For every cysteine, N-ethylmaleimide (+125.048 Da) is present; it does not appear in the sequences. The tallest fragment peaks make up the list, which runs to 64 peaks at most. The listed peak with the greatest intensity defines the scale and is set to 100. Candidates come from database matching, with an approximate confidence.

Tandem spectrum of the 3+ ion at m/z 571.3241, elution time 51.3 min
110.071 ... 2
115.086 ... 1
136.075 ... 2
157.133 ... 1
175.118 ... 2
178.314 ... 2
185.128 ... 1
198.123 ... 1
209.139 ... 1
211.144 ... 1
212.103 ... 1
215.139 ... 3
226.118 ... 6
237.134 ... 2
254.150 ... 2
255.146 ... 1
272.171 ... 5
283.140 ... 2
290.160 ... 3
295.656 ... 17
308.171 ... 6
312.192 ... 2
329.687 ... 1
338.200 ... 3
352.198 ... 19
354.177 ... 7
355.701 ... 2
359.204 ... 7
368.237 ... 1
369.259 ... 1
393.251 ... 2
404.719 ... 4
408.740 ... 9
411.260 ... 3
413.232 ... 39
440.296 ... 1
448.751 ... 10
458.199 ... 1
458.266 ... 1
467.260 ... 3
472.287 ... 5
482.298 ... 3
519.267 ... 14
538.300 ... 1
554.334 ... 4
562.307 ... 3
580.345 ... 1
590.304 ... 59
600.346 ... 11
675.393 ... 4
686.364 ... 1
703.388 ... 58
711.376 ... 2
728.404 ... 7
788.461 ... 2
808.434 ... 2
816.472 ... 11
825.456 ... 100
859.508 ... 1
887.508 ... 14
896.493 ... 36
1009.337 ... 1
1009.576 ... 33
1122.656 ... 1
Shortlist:
#1 HVAPNAIIAPQQLSPR (almost certain, 99%)
Modifications: none | Elemental formula: C76H126N24O21 | Bonds covered: 13 of 15 | Measured neutral mass: 1710.950 Da | Order not shown by the fragments: H1-V2, P4-N5
Peaks accounted for:
110.071: H immonium
157.133: int AI-CO
175.118: y(1)
185.128: int AI
198.123: int PQ-CO
209.139: a(2)
212.103: int PN
226.118: int PQ
237.134: b(2)
255.146: y(2)-NH3
272.171: y(2)
283.140: int APN
290.160: b(3)-H2O
295.656: b(6)(2+)
308.171: b(3)
352.198: b(7)(2+)
354.177: int PQQ
355.701: y(6)-H2O(2+)
359.204: y(3)
404.719: y(7)-NH3(2+)
408.740: b(8)(2+)
413.232: y(7)(2+)
448.751: y(8)(2+)
467.260: int PQQL
472.287: y(4)
519.267: b(5)
562.307: a(6)
580.345: int PNAIIA
590.304: b(6)
600.346: y(5)
675.393: a(7)
686.364: b(7)-NH3
703.388: b(7)
711.376: y(6)-NH3
728.404: y(6)
808.434: y(7)-NH3
816.472: b(8)
825.456: y(7)
859.508: a(9)
887.508: b(9)
896.493: y(8)
1009.576: y(9)
1122.656: y(10)

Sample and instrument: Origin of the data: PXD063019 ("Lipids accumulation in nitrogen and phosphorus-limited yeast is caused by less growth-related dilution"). Species listed for the study: Yarrowia lipolytica and Rhodotorula toruloides. Sample conditions: strain: IFO0880; material: cells; method: label-free data-dependent acquisition, Orbitrap Fusion Lumos. Digest: trypsin. Fragment ions were generated by HCD.